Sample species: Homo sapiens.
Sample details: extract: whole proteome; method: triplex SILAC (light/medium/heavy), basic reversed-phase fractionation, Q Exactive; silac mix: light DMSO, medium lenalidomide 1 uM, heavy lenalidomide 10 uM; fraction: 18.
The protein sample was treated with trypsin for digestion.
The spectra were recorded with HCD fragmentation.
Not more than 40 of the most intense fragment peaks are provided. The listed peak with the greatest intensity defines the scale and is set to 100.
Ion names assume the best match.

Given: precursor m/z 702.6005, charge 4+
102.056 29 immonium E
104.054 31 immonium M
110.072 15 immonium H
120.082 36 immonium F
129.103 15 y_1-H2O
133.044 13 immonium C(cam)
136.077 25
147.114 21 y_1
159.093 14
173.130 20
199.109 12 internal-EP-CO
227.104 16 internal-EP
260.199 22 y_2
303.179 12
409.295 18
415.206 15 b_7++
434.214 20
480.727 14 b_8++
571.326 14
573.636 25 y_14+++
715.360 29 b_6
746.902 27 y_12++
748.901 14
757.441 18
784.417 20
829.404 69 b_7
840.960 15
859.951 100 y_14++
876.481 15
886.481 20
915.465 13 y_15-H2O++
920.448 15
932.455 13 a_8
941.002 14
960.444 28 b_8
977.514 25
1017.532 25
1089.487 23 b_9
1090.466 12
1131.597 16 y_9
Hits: {"LRGLC(cam)DNMEPETFLDHEMVFLLK": "90%"}
Mods: carbamidomethylation on C5
Chemical formula: C124H195N31O37S3
Monoisotopic mass: 2806.3492 Da
Precursor error: +8.4 ppm
Cleavages seen: 8 of 22
Protein: Mediator of RNA polymerase II transcription subunit 18 (MED18, Q9BUE0)
Taxon: Homo sapiens
Neutral mass: 2806.373 Da
Order not fixed by the main ion series: L1-D6, P10-E11, T12-L14, D15-L21